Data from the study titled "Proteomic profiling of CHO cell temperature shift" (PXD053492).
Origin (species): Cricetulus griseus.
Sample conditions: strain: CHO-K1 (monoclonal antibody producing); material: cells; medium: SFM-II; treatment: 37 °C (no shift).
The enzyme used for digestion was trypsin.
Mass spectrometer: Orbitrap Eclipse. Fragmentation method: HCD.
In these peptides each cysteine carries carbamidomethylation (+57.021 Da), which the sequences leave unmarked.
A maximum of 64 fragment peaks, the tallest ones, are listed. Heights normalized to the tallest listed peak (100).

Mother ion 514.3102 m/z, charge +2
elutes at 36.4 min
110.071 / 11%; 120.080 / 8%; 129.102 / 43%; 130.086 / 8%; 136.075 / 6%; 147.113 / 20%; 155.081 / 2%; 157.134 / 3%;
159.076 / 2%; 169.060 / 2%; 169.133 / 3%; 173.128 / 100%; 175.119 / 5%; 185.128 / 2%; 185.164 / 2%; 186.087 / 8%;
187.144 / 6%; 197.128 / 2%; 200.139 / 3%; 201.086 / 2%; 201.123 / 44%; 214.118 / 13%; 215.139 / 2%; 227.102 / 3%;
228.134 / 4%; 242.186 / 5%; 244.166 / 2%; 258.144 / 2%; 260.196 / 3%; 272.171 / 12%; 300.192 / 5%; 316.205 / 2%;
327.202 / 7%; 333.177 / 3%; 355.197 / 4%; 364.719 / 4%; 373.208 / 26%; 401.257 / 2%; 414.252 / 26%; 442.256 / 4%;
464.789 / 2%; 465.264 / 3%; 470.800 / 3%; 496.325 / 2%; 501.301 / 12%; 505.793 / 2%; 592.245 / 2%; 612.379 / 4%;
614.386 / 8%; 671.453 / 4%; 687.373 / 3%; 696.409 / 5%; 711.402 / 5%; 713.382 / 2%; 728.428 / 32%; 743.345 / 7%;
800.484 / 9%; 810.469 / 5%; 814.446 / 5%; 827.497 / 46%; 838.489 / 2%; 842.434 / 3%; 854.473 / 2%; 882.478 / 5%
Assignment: SIVNIKPEK 99%
Formula: C46H82N12O14
Calculated monoisotopic mass: 1026.6073 Da
Precursor error: -1.5 ppm
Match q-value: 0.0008
Protein: Hsp90 co-chaperone Cdc37 (Cdc37, A0A9J7GWX8)
Protein's organism: Cricetulus griseus
Observed mass: 1026.606 Da
Order not fixed by the main ion series: S1-I2, P7-E8
Peak assignments:
129.10: y1-18
130.09: y1-17
147.11: y1
173.13: a2
200.14: int NI-28
201.12: b2
214.12: int VN
227.10: int PE
228.13: int NI
242.19: int IK
258.14: y2-18
300.19: b3
327.20: int IVN
355.20: y3-18
364.72: y6(2+)
373.21: y3
414.25: y7(2+)
501.30: y4
505.79: precursor-17(2+)
614.39: y5
711.40: y6-17
728.43: y6
810.47: y7-17
827.50: y7